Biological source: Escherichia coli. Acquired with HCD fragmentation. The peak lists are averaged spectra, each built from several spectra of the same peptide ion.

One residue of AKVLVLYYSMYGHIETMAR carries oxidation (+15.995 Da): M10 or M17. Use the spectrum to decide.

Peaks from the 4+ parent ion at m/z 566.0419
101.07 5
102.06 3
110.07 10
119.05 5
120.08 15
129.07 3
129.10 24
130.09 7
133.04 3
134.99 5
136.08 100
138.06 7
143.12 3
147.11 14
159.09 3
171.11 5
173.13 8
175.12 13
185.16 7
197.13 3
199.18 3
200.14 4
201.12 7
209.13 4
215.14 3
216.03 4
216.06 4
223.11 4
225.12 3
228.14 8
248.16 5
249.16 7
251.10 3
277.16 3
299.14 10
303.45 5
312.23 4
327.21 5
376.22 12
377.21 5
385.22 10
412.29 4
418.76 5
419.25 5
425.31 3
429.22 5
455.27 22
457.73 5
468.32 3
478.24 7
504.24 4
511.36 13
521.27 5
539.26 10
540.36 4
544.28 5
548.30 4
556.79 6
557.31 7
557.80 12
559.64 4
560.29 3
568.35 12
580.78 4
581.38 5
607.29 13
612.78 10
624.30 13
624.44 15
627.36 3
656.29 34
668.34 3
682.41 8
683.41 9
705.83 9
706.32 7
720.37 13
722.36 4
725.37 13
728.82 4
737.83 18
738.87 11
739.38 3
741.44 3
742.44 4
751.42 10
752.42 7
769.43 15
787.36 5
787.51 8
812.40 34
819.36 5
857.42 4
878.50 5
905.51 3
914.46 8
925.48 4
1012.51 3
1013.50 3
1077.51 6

AKVLVLYYSM(+15.99)YGHIETMAR, modified at M10. Fits M10, not M17: y9^2 at 539.26, y5 at 607.29 and y6 at 720.37.

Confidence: almost certain
Matched peaks:
E immonium	102.06
H immonium	110.07
Y immonium	136.08
y1	175.12
b2	200.14
internal VLV	312.23
internal VLY	376.22
b4	412.29
internal VLVL	425.31
y7^2	429.22
y8^2	457.73
y4	478.24
b5	511.36
y9^2	539.26
y10-CH4SO^2	580.78
y5	607.29
y10^2	612.78
y11-CH4SO^2	624.30
b6	624.44
y11^2	656.29
y12-CH4SO^2	705.83
y12-CH4SO^2 iso1	706.32
y6	720.37
y12-H2O^2	728.82
y12^2	737.83
y13-CH4SO^2	787.36
b7	787.51
y13^2	819.36
y7	857.42
y8	914.46
y9	1077.51